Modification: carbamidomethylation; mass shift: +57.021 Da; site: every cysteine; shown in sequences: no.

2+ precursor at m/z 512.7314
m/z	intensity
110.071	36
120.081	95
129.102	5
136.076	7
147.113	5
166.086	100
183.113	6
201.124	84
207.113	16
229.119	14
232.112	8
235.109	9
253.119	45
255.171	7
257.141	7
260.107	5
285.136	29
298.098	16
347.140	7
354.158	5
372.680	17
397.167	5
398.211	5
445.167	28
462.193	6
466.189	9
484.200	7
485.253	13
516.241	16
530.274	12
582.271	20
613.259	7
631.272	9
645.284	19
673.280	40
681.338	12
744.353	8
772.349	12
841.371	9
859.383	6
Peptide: DLFHCVSF (95%)
Mods: only the fixed ones
Calculated mass: 1023.4484 Da
Explained intensity: 78%
Bond coverage: 4 of 7
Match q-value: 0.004
Measured neutral mass: 1023.448 Da
Specificity: one end was not made by the enzyme
Ions assigned: y(1) = 166.09, immonium F = 120.08, a(2) = 201.12, y(2) = 253.12, b(5) = 673.28, immonium H = 110.07, int. FH = 285.14, int. FHC = 445.17, a(5) = 645.28, int. HC = 298.10, b(2) = 229.12, b(6) = 772.35, b(7)-H2O = 841.37, y(5)-H2O = 631.27, y(2)-H2O = 235.11, int. CV-CO = 232.11, a(6) = 744.35, int. CVS = 347.14, int. FH-CO = 257.14, int. HCVS = 484.20, b(7) = 859.38, int. CV = 260.11, int. HCV = 397.17

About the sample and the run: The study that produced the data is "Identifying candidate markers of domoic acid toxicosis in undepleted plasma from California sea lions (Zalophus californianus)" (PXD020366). Sample from Zalophus californianus. Sample details: material: plasma, undepleted. The peptides come from proteins digested with trypsin. Acquisition instrument: Orbitrap Fusion Lumos.